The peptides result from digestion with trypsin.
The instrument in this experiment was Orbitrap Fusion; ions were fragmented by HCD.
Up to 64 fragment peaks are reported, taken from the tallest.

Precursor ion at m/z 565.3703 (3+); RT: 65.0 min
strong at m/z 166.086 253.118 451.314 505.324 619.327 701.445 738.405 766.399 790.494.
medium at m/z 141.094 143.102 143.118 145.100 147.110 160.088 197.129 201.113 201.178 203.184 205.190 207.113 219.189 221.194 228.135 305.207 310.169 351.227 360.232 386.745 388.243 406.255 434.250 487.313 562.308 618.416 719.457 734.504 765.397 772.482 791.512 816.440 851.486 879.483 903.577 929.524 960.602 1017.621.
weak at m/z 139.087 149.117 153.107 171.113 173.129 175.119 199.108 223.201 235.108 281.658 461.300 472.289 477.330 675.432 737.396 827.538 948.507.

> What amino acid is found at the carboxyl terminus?
K (lysine).

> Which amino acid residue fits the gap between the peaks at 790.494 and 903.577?
gap=113.083; residue=leucine or isoleucine (L/I); residue mass=113.084

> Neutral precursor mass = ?
1693.089 Da, found by subtracting 1.00728 from the m/z and multiplying the difference by 3.

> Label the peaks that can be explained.
mz,ion
451.31,y1
505.32,b2
790.49,b5
701.45,b4-H2O
618.42,b3
406.26,b1
719.46,b4
1017.62,b8
772.48,b5-H2O
487.31,b2-H2O
228.14,internal-LGG
734.50,y4
903.58,b6
960.60,b7
477.33,a2

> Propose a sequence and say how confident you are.
[iTRAQ8plex]-TVLTALGGILK[iTRAQ8plex] (almost certain)